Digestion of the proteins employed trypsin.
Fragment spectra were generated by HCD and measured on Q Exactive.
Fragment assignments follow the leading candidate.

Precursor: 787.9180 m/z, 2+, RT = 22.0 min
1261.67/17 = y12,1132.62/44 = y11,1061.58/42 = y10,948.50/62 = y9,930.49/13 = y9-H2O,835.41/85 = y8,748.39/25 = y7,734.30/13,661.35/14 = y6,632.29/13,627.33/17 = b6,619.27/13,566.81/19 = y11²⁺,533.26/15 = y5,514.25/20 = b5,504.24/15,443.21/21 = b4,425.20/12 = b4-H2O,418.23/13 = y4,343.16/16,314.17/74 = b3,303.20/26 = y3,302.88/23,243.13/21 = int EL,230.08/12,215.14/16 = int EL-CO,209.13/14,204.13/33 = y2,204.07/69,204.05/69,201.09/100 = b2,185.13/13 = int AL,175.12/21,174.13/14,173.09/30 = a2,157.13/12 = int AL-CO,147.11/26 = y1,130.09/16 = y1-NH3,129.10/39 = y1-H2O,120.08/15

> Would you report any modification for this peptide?
No, there is none to report.

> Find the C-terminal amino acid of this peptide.
Lysine [K].

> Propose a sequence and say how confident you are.
AELEALLSSKDDVGK
Confidence in the match: 99%

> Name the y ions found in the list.
y1, y2, y3, y4, y5, y6, y7, y8, y9, y10, y11 and y12.

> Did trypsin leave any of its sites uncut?
1; cleavage was missed after K10.

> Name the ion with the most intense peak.
mz=201.09; ion=b2; description=the first 2 residues (AE), charge 1+